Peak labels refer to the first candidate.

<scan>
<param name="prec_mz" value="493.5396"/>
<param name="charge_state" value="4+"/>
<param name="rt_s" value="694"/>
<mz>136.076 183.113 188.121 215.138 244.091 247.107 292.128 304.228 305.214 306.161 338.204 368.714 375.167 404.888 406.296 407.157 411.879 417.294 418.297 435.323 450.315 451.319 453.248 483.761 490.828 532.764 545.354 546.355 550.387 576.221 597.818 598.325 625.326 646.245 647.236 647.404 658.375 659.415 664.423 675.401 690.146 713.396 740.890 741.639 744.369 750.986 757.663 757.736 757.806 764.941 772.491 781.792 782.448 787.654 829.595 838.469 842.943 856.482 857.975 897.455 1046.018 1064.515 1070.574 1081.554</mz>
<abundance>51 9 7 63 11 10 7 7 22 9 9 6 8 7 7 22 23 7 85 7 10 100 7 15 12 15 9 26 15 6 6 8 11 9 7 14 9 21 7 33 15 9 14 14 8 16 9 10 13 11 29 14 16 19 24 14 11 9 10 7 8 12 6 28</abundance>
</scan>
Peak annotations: 451.319 (y1), 550.387 (y2), 664.423 (y3), 713.396 (y9 2+), 418.297 (b1), 546.355 (b2), 675.401 (b3), 838.469 (b4), 1081.554 (b6), 658.375 (b3-NH3), 1064.515 (b6-NH3), 647.404 (a3), 407.157 (internal YQD), 136.076 (Y immonium), 305.214 (whole tag)
Call: [TMTpro]-LQEYQDLLNVK[TMTpro]
Probability correct: 99%
Formula: C77[13C]14H149N17[15N]4O26; Precursor error: -2.1 ppm; Intensity explained: 43%; Protein: Glial fibrillary acidic protein (GFAP, P14136); Location: 346-356; Species: Homo sapiens; Measured neutral mass: 1970.129 Da; Cleavage: one end was not made by the enzyme

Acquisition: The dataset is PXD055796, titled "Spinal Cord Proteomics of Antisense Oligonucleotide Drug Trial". Organism of origin: Homo sapiens. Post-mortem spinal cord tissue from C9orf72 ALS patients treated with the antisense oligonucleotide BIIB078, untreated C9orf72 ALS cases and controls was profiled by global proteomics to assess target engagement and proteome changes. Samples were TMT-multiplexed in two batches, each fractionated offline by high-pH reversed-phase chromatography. Sample details: run type: fraction series; material: spinal cord tissue; extract: high-pH reversed-phase peptide fraction; fraction: 05. The digesting enzyme was trypsin. The measurements used Orbitrap Astral as the mass spectrometer and HCD for fragmentation.